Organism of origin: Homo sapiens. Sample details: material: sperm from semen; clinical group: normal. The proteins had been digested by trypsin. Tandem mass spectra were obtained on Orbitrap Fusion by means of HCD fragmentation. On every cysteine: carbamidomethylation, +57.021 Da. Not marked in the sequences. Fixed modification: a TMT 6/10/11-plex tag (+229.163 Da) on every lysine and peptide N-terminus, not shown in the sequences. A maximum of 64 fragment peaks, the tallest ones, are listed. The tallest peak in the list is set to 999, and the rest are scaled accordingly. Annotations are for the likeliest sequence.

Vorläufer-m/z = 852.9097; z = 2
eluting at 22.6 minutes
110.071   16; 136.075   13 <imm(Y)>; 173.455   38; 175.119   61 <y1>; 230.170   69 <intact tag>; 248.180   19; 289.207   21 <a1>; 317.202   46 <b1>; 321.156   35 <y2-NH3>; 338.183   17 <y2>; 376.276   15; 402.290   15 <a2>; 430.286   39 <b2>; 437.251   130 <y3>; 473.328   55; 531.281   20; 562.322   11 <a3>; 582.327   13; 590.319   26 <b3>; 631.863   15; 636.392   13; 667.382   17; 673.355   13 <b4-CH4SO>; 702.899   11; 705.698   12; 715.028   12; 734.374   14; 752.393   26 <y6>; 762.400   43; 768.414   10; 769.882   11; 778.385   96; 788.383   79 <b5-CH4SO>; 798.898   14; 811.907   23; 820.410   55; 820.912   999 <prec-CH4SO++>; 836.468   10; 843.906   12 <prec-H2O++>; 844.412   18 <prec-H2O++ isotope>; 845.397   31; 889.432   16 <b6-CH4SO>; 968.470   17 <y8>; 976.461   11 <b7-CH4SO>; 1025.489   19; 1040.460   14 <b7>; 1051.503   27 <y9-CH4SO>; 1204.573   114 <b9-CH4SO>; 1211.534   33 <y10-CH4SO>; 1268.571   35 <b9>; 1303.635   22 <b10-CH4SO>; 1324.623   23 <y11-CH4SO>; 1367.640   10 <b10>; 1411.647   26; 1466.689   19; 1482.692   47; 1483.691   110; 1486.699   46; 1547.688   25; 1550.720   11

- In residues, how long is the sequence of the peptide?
  12 residues.

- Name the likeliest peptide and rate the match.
  1. SLCM(ox)DTSLDVYR [99%]

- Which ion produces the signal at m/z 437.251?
  m/z 437.251 is identified as y3, representing the last 3 residues (VYR), charge 1+.

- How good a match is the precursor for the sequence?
  The theoretical m/z is 852.9104, which gives an error of -0.8 ppm.

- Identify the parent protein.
  Dehydrogenase/reductase SDR family member 7 (DHRS7, Q9Y394), residues 145 to 156.

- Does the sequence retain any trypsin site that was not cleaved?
  Count: 0.